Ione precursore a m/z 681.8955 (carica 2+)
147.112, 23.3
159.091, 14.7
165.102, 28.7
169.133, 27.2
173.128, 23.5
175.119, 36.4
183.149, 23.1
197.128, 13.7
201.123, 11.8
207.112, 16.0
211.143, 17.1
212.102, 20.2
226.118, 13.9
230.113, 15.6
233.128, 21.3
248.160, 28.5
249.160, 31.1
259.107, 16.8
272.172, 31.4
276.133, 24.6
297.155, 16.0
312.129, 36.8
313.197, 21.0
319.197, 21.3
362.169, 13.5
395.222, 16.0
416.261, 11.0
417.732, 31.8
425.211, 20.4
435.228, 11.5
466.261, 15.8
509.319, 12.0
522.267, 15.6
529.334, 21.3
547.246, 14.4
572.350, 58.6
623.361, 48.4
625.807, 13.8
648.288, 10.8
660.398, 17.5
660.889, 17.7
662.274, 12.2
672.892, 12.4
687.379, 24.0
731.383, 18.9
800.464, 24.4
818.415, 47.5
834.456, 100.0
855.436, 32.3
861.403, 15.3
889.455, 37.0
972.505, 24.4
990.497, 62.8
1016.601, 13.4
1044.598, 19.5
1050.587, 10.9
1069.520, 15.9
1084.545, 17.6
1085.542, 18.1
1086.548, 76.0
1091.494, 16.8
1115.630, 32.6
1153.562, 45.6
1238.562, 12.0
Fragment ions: y_1 +K 147.112 | y_2 +T 248.160 | y_3 +A 319.197 | y_5 +PL 529.334 | y_10 1050.587 | b_2 +(+43.01)-LR 313.197 | b_4 +PV 509.319 | b_5 +N 623.361 | b_7 +PN 834.456 | b_7++ 417.732 | b_8++ +P 466.261 | b_9 +L 1044.598 | b_10 +A 1115.630 | a_9 1016.601 | precursor-H2O++ 672.892 | internal VNPN 425.211 | internal PVNPN 522.267
Top candidate: (+43.01)-LRPVNPNPLATK, probability 0.60; else other, probability 0.40
Precursor neutral mass: 1361.776 Da

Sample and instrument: Species: Rattus norvegicus. The study asks how the activated GLP-1 receptor in pancreatic beta cells links to mitochondrial remodelling. Anti-FLAG co-immunoprecipitates from rat INS-1 832/3 cells stably expressing SNAP/FLAG-tagged human GLP-1R were analysed by label-free LC-MS/MS to define receptor interactors under vehicle versus brief agonist stimulation. Enzyme: trypsin. Fragment spectra were generated by HCD and measured on Q Exactive.